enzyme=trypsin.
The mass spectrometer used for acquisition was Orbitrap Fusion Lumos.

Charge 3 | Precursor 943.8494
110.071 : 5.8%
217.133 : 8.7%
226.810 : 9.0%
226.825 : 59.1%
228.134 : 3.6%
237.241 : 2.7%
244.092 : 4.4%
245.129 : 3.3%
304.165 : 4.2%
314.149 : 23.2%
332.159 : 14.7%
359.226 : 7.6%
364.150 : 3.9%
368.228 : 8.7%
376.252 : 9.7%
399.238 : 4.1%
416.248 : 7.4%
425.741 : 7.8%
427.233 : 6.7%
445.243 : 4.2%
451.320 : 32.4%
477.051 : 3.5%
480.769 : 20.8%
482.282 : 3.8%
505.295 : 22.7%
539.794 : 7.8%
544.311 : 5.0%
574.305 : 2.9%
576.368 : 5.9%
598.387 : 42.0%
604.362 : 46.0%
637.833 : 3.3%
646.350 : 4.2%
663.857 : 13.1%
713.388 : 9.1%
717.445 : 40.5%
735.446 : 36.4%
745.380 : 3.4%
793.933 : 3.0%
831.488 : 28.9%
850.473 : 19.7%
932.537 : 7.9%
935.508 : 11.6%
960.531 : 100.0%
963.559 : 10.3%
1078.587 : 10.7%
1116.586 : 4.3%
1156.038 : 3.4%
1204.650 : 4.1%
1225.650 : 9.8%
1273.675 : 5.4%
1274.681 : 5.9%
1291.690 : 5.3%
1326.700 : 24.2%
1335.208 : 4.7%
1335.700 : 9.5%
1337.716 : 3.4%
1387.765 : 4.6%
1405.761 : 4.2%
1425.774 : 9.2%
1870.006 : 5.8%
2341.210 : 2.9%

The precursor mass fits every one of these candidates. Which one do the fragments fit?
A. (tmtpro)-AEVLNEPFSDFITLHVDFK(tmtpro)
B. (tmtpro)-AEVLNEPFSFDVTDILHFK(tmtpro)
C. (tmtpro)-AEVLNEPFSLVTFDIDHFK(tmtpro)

C: (tmtpro)-AEVLNEPFSLVTFDIDHFK(tmtpro).

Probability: 0.99
Interpreted peaks: 110.071 [imm. H], 217.133 [internal PF-CO], 228.134 [internal LN], 244.092 [internal NE], 245.129 [internal PF], 314.149 [internal PFS-H2O], 332.159 [internal PFS], 364.150 [internal TFD], 368.228 [y3++], 376.252 [b1], 425.741 [y4++], 445.243 [internal PFSL], 451.320 [y1], 482.282 [y5++], 505.295 [b2], 539.794 [y6++], 544.311 [internal PFSLV], 576.368 [a3], 598.387 [y2], 604.362 [b3], 663.857 [y8++], 713.388 [y9++], 717.445 [b4], 735.446 [y3], 831.488 [b5], 850.473 [y4], 932.537 [a6], 935.508 [y13++], 960.531 [b6], 963.559 [y5], 1078.587 [y6], 1116.586 [b17++], 1204.650 [b8], 1225.650 [y7], 1273.675 [b9-H2O], 1274.681 [b9-H2O iso1], 1291.690 [b9], 1326.700 [y8], 1425.774 [y9], 1870.006 [y13]